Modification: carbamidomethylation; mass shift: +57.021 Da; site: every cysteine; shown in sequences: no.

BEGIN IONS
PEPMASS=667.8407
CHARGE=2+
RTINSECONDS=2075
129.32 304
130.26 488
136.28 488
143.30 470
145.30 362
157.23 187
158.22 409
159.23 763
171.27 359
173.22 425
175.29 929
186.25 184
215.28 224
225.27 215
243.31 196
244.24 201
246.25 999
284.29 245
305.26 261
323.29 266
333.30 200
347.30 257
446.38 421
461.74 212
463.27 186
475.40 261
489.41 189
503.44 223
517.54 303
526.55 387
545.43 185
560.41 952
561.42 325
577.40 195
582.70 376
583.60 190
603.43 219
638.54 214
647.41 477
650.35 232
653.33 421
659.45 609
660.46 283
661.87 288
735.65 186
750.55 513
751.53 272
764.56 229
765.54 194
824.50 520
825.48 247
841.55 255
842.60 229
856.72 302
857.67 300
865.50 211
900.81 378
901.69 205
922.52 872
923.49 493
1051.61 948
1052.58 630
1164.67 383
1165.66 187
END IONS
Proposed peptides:
1. GLIEGDFQKGDR (confidence 99%)
Modifications: none
Mass error: +3.2 ppm
Intensity explained: 34%
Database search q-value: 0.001
From protein: Orotidine 5'-phosphate decarboxylase (Tb05.6E7.750, Q57U85)
Position in protein: 357-368
Protein's organism: Trypanosoma brucei
Order not shown by the fragments: G1-L2, G10-D11
Fragment ions:
- 143.30: a2
- 157.23: y1-H2O
- 171.27: b2
- 175.29: y1
- 284.29: b3
- 347.30: y3
- 475.40: y4
- 526.55: y9++
- 603.43: y5
- 750.55: y6
- 751.53: y6 isotope
- 865.50: y7
- 922.52: y8
- 923.49: y8 isotope
- 1051.61: y9
- 1052.58: y9 isotope
- 1164.67: y10
- 1165.66: y10 isotope

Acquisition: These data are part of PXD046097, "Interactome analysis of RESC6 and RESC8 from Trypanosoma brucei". Species sampled: Trypanosoma brucei. Sample details: strain: procyclic form 29-13; material: mitochondrial extract; extract: streptavidin pulldown of biotinylated proteins; genotype: parental (no TurboID). Digest: trypsin. Fragmentation by HCD; spectra measured on Orbitrap Fusion Lumos. Fragments were measured at unit resolution, so match them within 0.5 m/z.